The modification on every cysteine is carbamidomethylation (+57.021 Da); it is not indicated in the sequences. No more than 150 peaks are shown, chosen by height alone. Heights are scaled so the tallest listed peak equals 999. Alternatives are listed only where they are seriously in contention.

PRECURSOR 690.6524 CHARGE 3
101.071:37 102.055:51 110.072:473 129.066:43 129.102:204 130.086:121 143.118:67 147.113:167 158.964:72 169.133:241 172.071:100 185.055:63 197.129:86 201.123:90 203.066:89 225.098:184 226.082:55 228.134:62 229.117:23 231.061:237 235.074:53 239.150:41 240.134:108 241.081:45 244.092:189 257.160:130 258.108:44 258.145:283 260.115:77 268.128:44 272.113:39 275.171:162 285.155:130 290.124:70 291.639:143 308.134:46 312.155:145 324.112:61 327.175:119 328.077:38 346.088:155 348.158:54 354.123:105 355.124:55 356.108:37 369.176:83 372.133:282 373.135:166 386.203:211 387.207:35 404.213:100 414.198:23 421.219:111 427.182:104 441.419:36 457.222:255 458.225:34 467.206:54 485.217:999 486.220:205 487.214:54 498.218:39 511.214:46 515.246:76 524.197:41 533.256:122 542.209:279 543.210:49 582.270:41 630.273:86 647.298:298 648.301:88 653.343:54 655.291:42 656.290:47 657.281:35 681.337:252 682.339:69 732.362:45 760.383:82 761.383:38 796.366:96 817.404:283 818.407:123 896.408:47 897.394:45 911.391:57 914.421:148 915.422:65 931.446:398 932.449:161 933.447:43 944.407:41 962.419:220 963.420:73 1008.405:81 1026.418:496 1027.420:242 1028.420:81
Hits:
#1 HSM[Oxidation]LPVDDDINGLNEEQK, probability 99%
Elemental formula: C85H136N24O34S
Mass error: -0.9 ppm
Matched intensity: 87%
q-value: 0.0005
Source protein: Isovaleryl-CoA dehydrogenase, mitochondrial (Ivd, P12007)
Location: 31-48
Organism: Rattus norvegicus
Observed mass: 2068.935 Da
Peptide ends: one end was not made by the enzyme
Order taken from the database: H1-S2
Annotated peaks: imm Q 101.071, imm E 102.055, imm H 110.072, y1-H2O 129.102, y1-NH3 130.086, y1 147.113, internal-PV-CO 169.133, internal-NG 172.071, internal-PV 197.129, internal-DI-CO 201.123, internal-DD-CO 203.066, b2 225.098, internal-NE-H2O 226.082, internal-IN 228.134, internal-DI 229.117, internal-DD 231.061, internal-SM[Oxidation] 235.074, internal-NE 244.092, y2-H2O 257.160, internal-EQ 258.108, y2-NH3 258.145, y2 275.171, internal-ING 285.155, b5 2+ 291.639, b3-CH4SO 308.134, internal-PVD 312.155, internal-DDD 346.088, internal-SM[Oxidation]L 348.158, b3-H2O 354.123, internal-NEE-H2O 355.124, b3 372.133, internal-NEE 373.135, y3-H2O 386.203, y3-H2O 13C 387.207, y3 404.213, internal-GLNE 414.198, b4-CH4SO 421.219, internal-PVDD 427.182, y8-H2O 2+ 457.222, b4-H2O 467.206, b4 485.217, internal-LNEE 486.220, y4-H2O 515.246, y4 533.256, internal-PVDDD 542.209, internal-PVDDD 13C 543.210, b5 582.270, y5-NH3 630.273, y5 647.298, y5 13C 648.301, a6 653.343, internal-PVDDDI 655.291, b6 681.337, b6 13C 682.339, b7-CH4SO 732.362, y6 760.383, y6 13C 761.383, b7 796.366, y7 817.404, y7 13C 818.407, b8 911.391, y8-NH3 914.421, y8-NH3 13C 915.422, y8 931.446, y8 13C 932.449, y8 13C2 933.447, b17 2+ 962.419, b9-H2O 1008.405, b9 1026.418, b9 13C 1027.420, b9 13C2 1028.420

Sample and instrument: Source organism: Rattus norvegicus. Protease used: trypsin.